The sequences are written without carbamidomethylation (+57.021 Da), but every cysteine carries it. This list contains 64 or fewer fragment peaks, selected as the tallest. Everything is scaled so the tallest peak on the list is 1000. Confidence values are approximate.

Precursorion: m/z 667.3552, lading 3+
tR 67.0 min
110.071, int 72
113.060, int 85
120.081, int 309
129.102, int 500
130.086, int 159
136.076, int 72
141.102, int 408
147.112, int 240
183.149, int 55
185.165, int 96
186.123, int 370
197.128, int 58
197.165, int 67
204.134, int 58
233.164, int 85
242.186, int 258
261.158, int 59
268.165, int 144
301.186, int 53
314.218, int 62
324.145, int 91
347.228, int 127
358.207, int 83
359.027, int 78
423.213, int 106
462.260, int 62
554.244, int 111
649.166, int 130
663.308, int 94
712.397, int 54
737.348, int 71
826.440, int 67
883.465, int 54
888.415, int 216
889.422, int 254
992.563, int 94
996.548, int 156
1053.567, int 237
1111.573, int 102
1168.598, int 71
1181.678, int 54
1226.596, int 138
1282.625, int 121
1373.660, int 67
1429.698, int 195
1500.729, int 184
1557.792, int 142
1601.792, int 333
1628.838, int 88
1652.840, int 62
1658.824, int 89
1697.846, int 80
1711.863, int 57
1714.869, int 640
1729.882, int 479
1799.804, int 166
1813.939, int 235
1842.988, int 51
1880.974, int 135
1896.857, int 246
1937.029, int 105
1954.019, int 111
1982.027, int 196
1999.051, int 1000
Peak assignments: nothing assigned
Candidate: unidentified
Observed mass: 1999.044 Da

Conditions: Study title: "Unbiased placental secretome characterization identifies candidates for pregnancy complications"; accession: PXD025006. Taxonomy: Mus musculus. Proteins were digested with trypsin. Spectrometer: Q Exactive.